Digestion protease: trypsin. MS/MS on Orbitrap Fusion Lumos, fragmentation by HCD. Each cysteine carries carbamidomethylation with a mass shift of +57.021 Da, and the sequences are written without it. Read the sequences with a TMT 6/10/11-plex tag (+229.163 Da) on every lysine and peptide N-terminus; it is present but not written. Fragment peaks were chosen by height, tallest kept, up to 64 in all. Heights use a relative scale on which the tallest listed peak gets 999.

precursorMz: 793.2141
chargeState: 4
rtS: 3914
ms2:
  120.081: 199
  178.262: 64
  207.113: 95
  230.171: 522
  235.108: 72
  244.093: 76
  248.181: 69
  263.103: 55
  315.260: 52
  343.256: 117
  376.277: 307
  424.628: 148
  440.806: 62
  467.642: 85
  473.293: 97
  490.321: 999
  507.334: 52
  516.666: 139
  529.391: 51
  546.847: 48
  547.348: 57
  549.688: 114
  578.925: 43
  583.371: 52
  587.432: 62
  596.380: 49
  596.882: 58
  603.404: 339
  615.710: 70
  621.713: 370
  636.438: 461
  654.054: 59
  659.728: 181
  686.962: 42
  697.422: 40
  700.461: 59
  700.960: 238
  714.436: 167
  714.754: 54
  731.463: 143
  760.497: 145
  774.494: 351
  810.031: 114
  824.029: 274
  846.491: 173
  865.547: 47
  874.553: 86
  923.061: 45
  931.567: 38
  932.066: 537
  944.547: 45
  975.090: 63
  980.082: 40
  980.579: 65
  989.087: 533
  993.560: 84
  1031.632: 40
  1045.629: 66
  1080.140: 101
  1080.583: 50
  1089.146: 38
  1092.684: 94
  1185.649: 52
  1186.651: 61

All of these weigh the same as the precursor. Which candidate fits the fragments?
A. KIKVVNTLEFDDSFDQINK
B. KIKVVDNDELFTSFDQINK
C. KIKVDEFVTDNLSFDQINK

Candidate C, KIKVDEFVTDNLSFDQINK. The matched b and y ions number 13 for A, 13 for B and 27 for C.

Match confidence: high
Annotated peaks: [(120.081, "immonium F"), (207.113, "internal SF-CO"), (230.171, "tag ion"), (235.108, "internal SF"), (244.093, "internal DQ"), (263.103, "internal FD"), (376.277, "y1"), (424.628, "b5+++"), (467.642, "b6+++"), (473.293, "y2-NH3"), (490.321, "y2"), (516.666, "b7+++"), (529.391, "b3++"), (549.688, "b8+++"), (578.925, "b4++"), (583.371, "b9+++"), (587.432, "b1"), (603.404, "y3"), (621.713, "b10+++"), (636.438, "b5++"), (659.728, "b11+++"), (697.422, "b12+++"), (700.960, "b6++"), (714.436, "y4-NH3"), (731.463, "y4"), (774.494, "b7++"), (824.029, "b8++"), (846.491, "y5"), (865.547, "b9-H2O++"), (874.553, "b9++"), (923.061, "b10-H2O++"), (932.066, "b10++"), (980.082, "b11-H2O++"), (980.579, "b11-NH3++"), (989.087, "b11++"), (993.560, "y6"), (1045.629, "b12++"), (1080.140, "b13-H2O++"), (1080.583, "y7"), (1089.146, "b13++")]